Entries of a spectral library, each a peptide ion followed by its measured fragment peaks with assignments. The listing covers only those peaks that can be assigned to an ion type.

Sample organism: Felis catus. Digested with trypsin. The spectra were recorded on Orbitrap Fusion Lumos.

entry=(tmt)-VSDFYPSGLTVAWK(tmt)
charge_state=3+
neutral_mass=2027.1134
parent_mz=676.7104
m/z интенсивность отнесение
120.080 555 imm(F)
136.075 3372 imm(Y)
157.096 214 internal-PS-CO
159.091 894 imm(W)
167.081 412 internal-PS-H2O
173.128 623 internal-TV-CO
185.091 277 internal-PS
201.122 319 internal-TV
224.102 1460 internal-PSG-H2O
230.169 2234 cleaved tag
242.112 632 internal-PSG
273.167 317 y2-NH3++
329.238 339 b1
355.198 294 internal-PSGL
376.275 4636 y1
456.244 312 internal-PSGLT
531.296 2603 b3
562.353 5298 y2
633.389 6322 y3
650.369 319 a4
678.364 4264 b4
732.458 1554 y4
813.431 1764 a5
823.412 218 b5-H2O
833.505 1447 y5
841.426 10000 b5
1025.508 817 b7
1064.518 248 b8-H2O
1082.531 2337 b8
1090.637 233 y8
1195.614 721 b9
1278.651 695 b10-H2O
END
Match confidence: 0.99

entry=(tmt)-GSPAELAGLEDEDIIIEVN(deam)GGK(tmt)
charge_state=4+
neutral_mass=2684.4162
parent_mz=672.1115
m/z интенсивность отнесение
102.055 816 imm(E)
171.112 629 internal-GL
201.123 580 internal-DI-CO
215.138 512 internal-EL-CO
229.118 403 internal-DI
230.169 1380 cleaved tag
243.133 1086 internal-EL
245.076 998 internal-ED
303.176 530 y4++
358.160 591 internal-LED
360.103 1246 internal-DED
374.223 1612 b2
376.275 2121 y1
415.182 474 internal-GLED
433.297 3187 y2
473.186 637 internal-DEDI
489.146 898 internal-EDED
490.318 4843 y3
514.318 414 a4
542.313 2786 b4
587.333 895 y4-H2O
588.320 621 y4-NH3
605.345 10000 y4
644.367 2239 y10++
704.412 3262 y5
756.445 416 a6
784.439 3067 b6
815.445 581 y6-H2O
833.455 2418 y6
855.476 2799 b7
912.496 4288 b8
946.538 2205 y7
1025.583 898 b9
1059.620 1205 y8
1513.716 478 b13
END
Match confidence: 0.99

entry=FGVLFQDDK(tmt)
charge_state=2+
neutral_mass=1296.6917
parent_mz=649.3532
m/z интенсивность отнесение
120.080 5983 imm(F)
205.096 4620 b2
230.169 7793 cleaved tag
233.163 934 internal-LF-CO
261.158 909 internal-LF
270.180 876 internal-GVL
304.164 4663 b3
358.692 1168 y4-H2O++
376.274 10000 y1
389.253 1070 a4
417.247 686 b4
491.300 4869 y2
606.327 7797 y3
716.373 1113 y4-H2O
717.360 2340 y4-NH3
734.385 6648 y4
881.452 8405 y5
994.535 2297 y6
END
Match confidence: 0.99